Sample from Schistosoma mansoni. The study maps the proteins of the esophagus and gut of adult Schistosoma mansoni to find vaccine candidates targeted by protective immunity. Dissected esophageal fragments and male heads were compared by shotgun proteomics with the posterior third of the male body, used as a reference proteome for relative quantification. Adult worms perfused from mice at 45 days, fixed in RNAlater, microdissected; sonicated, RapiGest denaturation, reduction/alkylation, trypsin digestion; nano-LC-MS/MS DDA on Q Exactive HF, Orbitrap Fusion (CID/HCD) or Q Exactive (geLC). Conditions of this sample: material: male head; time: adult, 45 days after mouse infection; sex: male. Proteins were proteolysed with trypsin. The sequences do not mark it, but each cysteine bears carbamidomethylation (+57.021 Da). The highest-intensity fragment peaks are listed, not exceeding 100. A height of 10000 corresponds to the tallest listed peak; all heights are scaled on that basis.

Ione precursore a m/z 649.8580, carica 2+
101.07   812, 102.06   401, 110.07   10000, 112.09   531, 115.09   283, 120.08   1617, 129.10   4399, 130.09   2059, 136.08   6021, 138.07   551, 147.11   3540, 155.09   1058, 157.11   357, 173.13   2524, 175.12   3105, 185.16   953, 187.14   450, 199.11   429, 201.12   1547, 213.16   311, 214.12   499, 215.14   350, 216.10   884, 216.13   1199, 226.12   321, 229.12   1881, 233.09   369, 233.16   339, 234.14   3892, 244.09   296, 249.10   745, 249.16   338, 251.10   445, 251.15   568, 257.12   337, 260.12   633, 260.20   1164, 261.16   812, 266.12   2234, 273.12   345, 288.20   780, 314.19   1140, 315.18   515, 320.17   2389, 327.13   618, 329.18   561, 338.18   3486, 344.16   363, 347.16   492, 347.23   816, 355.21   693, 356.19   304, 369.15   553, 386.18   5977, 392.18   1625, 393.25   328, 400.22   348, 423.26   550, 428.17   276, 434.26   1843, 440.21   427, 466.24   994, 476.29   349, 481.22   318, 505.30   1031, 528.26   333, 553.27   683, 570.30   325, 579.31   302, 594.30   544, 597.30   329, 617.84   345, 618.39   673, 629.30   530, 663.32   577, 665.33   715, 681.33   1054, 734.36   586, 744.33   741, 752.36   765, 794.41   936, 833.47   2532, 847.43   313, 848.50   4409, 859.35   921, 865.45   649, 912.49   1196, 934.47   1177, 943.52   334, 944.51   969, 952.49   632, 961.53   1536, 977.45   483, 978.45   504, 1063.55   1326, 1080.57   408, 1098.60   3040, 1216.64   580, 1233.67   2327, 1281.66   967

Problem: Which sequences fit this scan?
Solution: SLHQSQLASLSK (99%)

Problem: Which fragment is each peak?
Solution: 147.11 (y1+), 234.14 (y2+), 347.23 (y3+), 434.26 (y4+), 505.30 (y5+), 833.47 (y8+), 961.53 (y9+), 201.12 (b2+), 338.18 (b3+), 466.24 (b4+), 553.27 (b5+), 681.33 (b6+), 794.41 (b7+), 865.45 (b8+), 952.49 (b9+), 129.10 (y1-H2O+), 130.09 (y1-NH3+), 216.13 (y2-H2O+), 943.52 (y9-H2O+), 944.51 (y9-NH3+), 1080.57 (y10-H2O+), 320.17 (b3-H2O+), 663.32 (b6-H2O+), 847.43 (b8-H2O+), 934.47 (b9-H2O+), 173.13 (a2+), 216.10 (internal QS), 251.15 (internal LH), 266.12 (internal HQ), 329.18 (internal SQL), 344.16 (internal QSQ), 400.22 (internal SQLA), 481.22 (internal HQSQ), 101.07 (Q immonium), 110.07 (H immonium)

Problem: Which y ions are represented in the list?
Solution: y1, y2, y3, y4, y5, y8 and y9.

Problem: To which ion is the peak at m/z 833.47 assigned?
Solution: You are looking at y8+ at m/z 833.47, which corresponds to the last 8 residues (SQLASLSK), charge 1+.